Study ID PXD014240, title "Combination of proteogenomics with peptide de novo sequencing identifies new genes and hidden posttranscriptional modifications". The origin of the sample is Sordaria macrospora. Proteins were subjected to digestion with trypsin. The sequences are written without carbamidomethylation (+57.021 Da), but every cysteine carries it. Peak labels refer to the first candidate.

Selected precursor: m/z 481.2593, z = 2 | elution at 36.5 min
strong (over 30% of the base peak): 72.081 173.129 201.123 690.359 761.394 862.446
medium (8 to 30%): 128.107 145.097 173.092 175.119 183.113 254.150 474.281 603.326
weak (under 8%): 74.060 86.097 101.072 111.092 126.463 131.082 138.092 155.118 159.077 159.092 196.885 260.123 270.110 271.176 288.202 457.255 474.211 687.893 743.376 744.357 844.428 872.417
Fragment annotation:
ion	m/z
y1 +R	175.119
y2 +L	288.202
y3 +W	474.281
y4 +E	603.326
y5 +S	690.359
y6 +A	761.394
y7 +T	862.446
b2 +VT	201.123
y2-NH3	271.176
y3-NH3	457.255
y6-H2O	743.376
y7-H2O	844.428
b2-H2O	183.113
b3-H2O	254.150
a2	173.129
internal-AS-CO	131.082
internal-TA-CO	145.097
internal-AS	159.077
internal-TA	173.092
internal-TAS	260.123
imm(V)	72.081
imm(T)	74.060
imm(L/I)	86.097
imm(W)	159.092
Assignment: VTASEWLR
Conf.: very strong
Calculated monoisotopic mass: 960.5029 Da
Precursor mass error: +1.2 ppm
Matched intensity: 90%
Cleavages seen: 7 of 7
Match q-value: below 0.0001
From protein: Uncharacterized protein (SMACR_02523, A0A8S8ZLI7)
Location: 64-71
Species: Sordaria macrospora
Measured neutral mass: 960.504 Da